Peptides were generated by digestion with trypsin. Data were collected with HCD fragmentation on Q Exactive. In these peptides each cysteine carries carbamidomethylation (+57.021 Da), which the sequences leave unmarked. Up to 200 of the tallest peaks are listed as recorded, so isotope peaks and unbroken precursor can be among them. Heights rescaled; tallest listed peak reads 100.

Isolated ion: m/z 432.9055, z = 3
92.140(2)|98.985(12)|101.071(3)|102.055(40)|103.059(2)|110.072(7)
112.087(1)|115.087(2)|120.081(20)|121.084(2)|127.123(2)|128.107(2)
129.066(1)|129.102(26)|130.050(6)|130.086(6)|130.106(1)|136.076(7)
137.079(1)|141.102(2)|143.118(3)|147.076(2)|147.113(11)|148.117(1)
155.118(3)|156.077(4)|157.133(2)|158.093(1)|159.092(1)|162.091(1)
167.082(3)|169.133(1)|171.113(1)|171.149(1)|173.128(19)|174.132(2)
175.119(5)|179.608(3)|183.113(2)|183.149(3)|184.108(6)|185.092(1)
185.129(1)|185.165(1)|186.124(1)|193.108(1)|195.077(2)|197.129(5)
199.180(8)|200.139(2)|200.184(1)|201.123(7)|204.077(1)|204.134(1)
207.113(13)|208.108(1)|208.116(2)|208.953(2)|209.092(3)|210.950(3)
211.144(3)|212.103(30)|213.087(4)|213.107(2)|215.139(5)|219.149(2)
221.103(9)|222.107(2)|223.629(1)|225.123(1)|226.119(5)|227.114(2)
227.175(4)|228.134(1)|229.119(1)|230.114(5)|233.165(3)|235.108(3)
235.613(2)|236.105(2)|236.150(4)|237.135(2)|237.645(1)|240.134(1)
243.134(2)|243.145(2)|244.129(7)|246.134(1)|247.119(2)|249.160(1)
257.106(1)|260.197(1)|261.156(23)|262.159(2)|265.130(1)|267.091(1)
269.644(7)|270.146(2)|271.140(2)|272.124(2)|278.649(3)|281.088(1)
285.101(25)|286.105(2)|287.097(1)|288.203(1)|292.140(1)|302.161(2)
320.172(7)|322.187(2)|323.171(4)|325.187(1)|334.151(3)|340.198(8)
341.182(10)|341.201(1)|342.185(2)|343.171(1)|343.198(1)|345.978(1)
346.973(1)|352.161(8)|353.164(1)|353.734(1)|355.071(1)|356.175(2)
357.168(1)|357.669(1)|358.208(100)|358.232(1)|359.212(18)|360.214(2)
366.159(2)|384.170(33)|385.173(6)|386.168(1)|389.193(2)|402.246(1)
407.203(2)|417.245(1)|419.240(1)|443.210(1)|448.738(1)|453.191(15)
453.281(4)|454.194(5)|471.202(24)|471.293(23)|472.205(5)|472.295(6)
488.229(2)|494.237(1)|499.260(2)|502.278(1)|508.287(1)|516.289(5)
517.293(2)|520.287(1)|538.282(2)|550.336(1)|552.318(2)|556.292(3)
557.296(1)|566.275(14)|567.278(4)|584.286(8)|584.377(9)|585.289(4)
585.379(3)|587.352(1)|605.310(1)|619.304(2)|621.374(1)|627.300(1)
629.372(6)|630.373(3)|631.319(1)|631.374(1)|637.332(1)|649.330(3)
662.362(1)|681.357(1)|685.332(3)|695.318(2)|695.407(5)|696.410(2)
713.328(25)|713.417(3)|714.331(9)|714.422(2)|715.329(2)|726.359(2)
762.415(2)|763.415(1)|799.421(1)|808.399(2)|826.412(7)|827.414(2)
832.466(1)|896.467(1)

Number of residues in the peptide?
Its length is 11 residues.

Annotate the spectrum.
y3	358.208
immonium E	102.055
b3	384.170
int(PN)	212.103
y1-H2O	129.102
b2	285.101
b6	713.328
b4	471.202
y2	261.156
y4	471.293
int(SI-CO)	173.128
y3 M+1	359.212
b4-H2O	453.191
b5-H2O	566.275
y1	147.113
y3-NH3	341.182
b2-CH4SO	221.103
y5	584.377
b6 M+1	714.331
int(IL-CO)	199.180
y3-H2O	340.198
b5	584.286
immonium H	110.072
b3-CH4SO	320.172
y2-NH3	244.129
b7	826.412
int(SI)	201.123
y4 M+1	472.295
b3 M+1	385.173
int(PN-CO)	184.108
y1-NH3	130.086
b4 M+1	472.205
int(IE-CO)	215.139
b4-H2O M+1	454.194
y6-H2O	695.407
b5-H2O M+1	567.278
b5 M+1	585.289
y4-H2O	453.281
y4++	236.150
int(IL)	227.175
y5 M+1	585.379
y6	713.417
a5	556.292
int(LP-CO)	183.149
b6-CH4SO	649.330
a6	685.332
int(LP)	211.144
y3++	179.608
b4-CH4SO	407.203
int(PN) M+1	213.107
b2 M+1	286.105
b7 M+1	827.414
int(IE)	243.134
y3-NH3 M+1	342.185
b6-H2O	695.318
int(SI-H2O)	183.113
b4++	236.105
y6 M+1	714.422
y3 M+2	360.214
y2 M+1	262.159
b6 M+2	715.329
a3	356.175
y6-H2O M+1	696.410
b2-CH4SO M+1	222.107
int(HV)	237.135
b7-CH4SO	762.415
int(SI-CO) M+1	174.132
y2-H2O	243.145
b3-H2O	366.159
b7-H2O	808.399
immonium E M+1	103.059
y1-H2O M+1	130.106
a2	257.106
b6++	357.168
y3-H2O M+1	341.201
int(LPN)	325.187
a4	443.210
b5-CH4SO	520.287
b2-H2O	267.091
int(IL-CO) M+1	200.184
b7-CH4SO M+1	763.415
int(IE-H2O)	225.123
b6++ M+1	357.669
a5 M+1	557.296
y1 M+1	148.117

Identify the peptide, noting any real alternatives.
M[Oxidation]HVSIEILPNK
Estimated probability: 99%

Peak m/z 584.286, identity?
Identity of m/z 584.286: b5 - the first 5 residues (MHVSI), charge 1+.

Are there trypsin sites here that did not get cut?
No missed sites.

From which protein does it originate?
3-phosphoshikimate 1-carboxyvinyltransferase (aroA, A3DGD9, Acetivibrio thermocellus), residues 57 to 67.